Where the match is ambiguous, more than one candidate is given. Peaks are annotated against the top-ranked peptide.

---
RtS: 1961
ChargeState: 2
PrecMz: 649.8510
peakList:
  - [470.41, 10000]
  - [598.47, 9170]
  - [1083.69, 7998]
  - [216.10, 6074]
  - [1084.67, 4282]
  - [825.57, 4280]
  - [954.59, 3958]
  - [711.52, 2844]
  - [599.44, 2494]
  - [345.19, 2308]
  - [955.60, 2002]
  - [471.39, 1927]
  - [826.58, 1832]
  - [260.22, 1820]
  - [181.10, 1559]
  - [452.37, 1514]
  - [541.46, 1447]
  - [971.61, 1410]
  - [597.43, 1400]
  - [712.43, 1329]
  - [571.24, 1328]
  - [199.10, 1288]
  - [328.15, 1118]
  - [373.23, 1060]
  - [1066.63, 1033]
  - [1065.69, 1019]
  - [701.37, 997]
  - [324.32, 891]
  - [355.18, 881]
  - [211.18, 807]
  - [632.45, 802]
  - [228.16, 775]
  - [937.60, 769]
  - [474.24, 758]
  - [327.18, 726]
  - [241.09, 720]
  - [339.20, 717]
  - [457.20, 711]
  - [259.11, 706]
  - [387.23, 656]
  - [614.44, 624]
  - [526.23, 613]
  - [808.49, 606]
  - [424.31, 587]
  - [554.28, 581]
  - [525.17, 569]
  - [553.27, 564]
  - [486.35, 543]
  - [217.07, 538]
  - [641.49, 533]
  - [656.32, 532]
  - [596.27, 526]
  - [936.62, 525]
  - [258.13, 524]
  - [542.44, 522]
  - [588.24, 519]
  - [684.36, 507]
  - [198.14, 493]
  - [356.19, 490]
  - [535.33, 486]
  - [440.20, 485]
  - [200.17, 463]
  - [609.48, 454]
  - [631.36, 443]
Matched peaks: 260.22: y2 +LK, 373.23: y3 +L, 470.41: y4 +P, 541.46: y5 +A, 598.47: y6 +G, 711.52: y7 +L, 825.57: y8 +N, 954.59: y9 +E, 1083.69: y10 +E, 216.10: b2 +SQ, 345.19: b3 +E, 474.24: b4 +E, 588.24: b5 +N, 701.37: b6 +L, 452.37: y4-18, 808.49: y8-17, 936.62: y9-18, 937.60: y9-17, 1065.69: y10-18, 1066.63: y10-17, 597.43: y11-18^2+, 198.14: b2-18, 199.10: b2-17, 327.18: b3-18, 328.15: b3-17, 457.20: b4-17, 571.24: b5-17, 684.36: b6-17, 471.39: y4 isotope, 599.44: y6 isotope, 712.43: y7 isotope, 826.58: y8 isotope, 955.60: y9 isotope, 1084.67: y10 isotope
Rank 1: SQEENLGAPLLK
Assignment confidence: confident
Molecular formula: C56H95N15O20; Monoisotopic mass: 1297.6878 Da; Error: -0.3 ppm; Cleavages seen: 9 of 11; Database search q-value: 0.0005; Observed mass: 1297.687 Da

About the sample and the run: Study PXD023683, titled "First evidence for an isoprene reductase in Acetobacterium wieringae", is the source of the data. The sample: organism: enrichment culture (Acetobacterium wieringae and Comamonas sp.); material: cells; medium: H2/bicarbonate minimal medium; treatment: isoprene; time: 10 days. Digest: trypsin. Mass spectrometer Orbitrap Fusion Lumos, fragmentation HCD. The fragment scans are low resolution (about ±0.5 m/z).